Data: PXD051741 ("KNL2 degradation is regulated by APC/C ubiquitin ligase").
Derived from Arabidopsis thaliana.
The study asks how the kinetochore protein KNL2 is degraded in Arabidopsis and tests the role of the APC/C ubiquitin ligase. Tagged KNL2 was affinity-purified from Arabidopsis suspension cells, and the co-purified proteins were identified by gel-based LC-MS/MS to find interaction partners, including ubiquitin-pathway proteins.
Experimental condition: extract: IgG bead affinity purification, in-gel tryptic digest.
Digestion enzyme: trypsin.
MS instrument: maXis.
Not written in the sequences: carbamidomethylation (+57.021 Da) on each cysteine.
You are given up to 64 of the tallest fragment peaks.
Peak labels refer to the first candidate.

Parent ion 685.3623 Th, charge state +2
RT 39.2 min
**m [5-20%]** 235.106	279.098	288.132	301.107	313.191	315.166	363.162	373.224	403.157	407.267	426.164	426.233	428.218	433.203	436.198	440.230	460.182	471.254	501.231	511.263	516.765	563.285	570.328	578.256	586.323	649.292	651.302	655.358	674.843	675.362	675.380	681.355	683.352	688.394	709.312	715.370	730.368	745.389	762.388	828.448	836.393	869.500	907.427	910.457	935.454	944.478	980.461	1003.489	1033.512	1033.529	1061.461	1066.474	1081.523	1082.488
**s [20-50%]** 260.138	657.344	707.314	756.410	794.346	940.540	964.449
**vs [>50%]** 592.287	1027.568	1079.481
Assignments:
ion	m/z
y3 +PTR	373.224
y5 +FH	657.344
y6 +V	756.410
y7 +I	869.500
y8 +A	940.540
y9 +S	1027.568
b6	501.231
internal-AGVS	315.166
Peptide matches: {"DAGVSAIVFHPTR": "99%"}
Calculated monoisotopic mass: 1368.7150 Da | Precursor error: -3.6 ppm | Cleavages seen: 6 of 12 | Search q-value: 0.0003 | Order not fixed by the main ion series: D1-V4, F9-H10, P11-R13